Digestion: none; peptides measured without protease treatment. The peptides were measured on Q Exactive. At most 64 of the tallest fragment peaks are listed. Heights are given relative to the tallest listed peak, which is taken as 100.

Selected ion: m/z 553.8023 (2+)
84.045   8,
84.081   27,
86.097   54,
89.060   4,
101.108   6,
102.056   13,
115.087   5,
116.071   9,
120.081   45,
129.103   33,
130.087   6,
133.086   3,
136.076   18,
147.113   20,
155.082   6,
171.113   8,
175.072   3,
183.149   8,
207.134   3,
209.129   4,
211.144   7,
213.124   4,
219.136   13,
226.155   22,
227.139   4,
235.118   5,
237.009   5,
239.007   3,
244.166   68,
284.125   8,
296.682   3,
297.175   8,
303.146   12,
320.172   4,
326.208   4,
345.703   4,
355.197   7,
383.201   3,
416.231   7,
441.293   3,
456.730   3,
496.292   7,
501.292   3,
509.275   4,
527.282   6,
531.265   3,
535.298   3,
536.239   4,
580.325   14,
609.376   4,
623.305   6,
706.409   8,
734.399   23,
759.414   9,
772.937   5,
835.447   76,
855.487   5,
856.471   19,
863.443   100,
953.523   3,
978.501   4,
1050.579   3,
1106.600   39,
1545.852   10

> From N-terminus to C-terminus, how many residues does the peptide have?
9 residues long.

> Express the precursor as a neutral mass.
Neutral mass: 1105.590 Da; formula: (m/z − 1.00728) × 2.

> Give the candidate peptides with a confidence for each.
YRLFPGEPK (99%)

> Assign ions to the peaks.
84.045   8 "E-H2O immonium",
84.081   27 "K-NH3 immonium",
86.097   54 "L/I immonium",
89.060   4 "none",
101.108   6 "K immonium",
102.056   13 "E immonium",
115.087   5 "none",
116.071   9 "none",
120.081   45 "F immonium",
129.103   33 "y1-H2O",
130.087   6 "y1-NH3",
133.086   3 "none",
136.076   18 "Y immonium",
147.113   20 "y1",
155.082   6 "PG internal",
171.113   8 "none",
175.072   3 "none",
183.149   8 "none",
207.134   3 "none",
209.129   4 "none",
211.144   7 "none",
213.124   4 "none",
219.136   13 "none",
226.155   22 "y2-H2O",
227.139   4 "y2-NH3",
235.118   5 "none",
237.009   5 "none",
239.007   3 "none",
244.166   68 "y2",
284.125   8 "PGE internal",
296.682   3 "none",
297.175   8 "none",
303.146   12 "b2-NH3",
320.172   4 "b2",
326.208   4 "none",
345.703   4 "none",
355.197   7 "y3-H2O",
383.201   3 "none",
416.231   7 "b3-NH3",
441.293   3 "none",
456.730   3 "none",
496.292   7 "none",
501.292   3 "none",
509.275   4 "y5-H2O",
527.282   6 "y5",
531.265   3 "none",
535.298   3 "none",
536.239   4 "none",
580.325   14 "b4",
609.376   4 "none",
623.305   6 "none",
706.409   8 "a6",
734.399   23 "b6",
759.414   9 "none",
772.937   5 "none",
835.447   76 "a7",
855.487   5 "none",
856.471   19 "none",
863.443   100 "b7",
953.523   3 "none",
978.501   4 "none",
1050.579   3 "none",
1106.600   39 "parent",
1545.852   10 "none"

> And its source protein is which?
Matrix metalloproteinase-20 (MMP20, O60882), residues 108 to 116.

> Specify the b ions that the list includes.
b2, b4, b6 and b7.